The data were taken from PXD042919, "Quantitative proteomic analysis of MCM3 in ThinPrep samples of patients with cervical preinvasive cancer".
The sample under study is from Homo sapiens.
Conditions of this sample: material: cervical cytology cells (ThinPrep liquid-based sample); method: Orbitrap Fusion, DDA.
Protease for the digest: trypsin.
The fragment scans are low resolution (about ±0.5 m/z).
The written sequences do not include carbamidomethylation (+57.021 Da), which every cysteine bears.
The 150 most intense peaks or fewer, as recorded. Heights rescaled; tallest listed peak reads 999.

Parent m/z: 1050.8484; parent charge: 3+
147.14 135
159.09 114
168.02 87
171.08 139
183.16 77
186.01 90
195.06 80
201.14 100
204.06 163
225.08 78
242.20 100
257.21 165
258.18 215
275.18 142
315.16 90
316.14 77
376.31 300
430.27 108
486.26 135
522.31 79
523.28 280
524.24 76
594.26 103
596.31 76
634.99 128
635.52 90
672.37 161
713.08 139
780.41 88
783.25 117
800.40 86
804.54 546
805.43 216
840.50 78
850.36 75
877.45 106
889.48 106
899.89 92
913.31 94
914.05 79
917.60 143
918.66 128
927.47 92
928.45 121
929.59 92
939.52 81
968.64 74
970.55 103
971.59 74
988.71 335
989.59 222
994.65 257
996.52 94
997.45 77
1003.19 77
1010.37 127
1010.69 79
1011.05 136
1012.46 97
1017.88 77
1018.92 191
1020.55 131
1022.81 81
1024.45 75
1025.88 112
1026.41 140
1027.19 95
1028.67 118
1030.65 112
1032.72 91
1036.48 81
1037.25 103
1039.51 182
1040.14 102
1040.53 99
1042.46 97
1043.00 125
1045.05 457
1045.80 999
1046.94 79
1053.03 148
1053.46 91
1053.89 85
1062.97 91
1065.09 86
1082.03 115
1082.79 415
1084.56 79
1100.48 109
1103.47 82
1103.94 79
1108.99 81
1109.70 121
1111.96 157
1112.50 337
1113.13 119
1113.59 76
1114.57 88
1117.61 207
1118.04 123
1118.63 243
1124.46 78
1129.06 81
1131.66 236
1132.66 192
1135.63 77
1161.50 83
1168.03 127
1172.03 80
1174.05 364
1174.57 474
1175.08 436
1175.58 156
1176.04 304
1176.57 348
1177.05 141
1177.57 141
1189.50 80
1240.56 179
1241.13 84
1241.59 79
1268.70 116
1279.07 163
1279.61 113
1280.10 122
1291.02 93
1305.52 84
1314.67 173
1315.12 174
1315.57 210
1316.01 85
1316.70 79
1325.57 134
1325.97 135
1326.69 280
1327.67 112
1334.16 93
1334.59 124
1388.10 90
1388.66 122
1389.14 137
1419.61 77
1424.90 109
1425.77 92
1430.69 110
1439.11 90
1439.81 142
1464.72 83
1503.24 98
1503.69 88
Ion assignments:
- y1, 147.14
- y2, 275.18
- y3, 376.31
- y4, 523.28
- y5, 594.26
- y7, 804.54
- y8, 917.60
- y9, 988.71
- y20^2, 1112.50
- y21^2, 1176.57
- b2, 171.08
- b3, 242.20
- b5, 486.26
- b6, 672.37
- b7, 800.40
- b8, 928.45
- b10, 1114.57
- b19^2, 1082.03
- b21^2, 1174.05
- b24^2, 1314.67
- y2-H2O, 257.21
- y10 or b20^2, 1117.61
- prec-H2O^3, 1045.05
- W immonium, 159.09
- y4 isotope, 524.24
- b8 isotope, 929.59
- y9 isotope, 989.59
Suggested sequence: VAAEDWKKGETFSCMVGHEALPLAFTQK
Conf.: near certain
Other possibilities: none
PTMs: only the fixed ones; Molecular formula: C141H216N36O42S2; Theoretical neutral mass: 3149.5314 Da; Precursor mass error: -2.6 ppm; Bonds covered: 15 of 27; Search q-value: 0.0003; Measured neutral mass: 3149.523 Da; Residues whose order the peaks leave open: V1-A2, E4-D5, G9-E10, T11-E19, P22-L23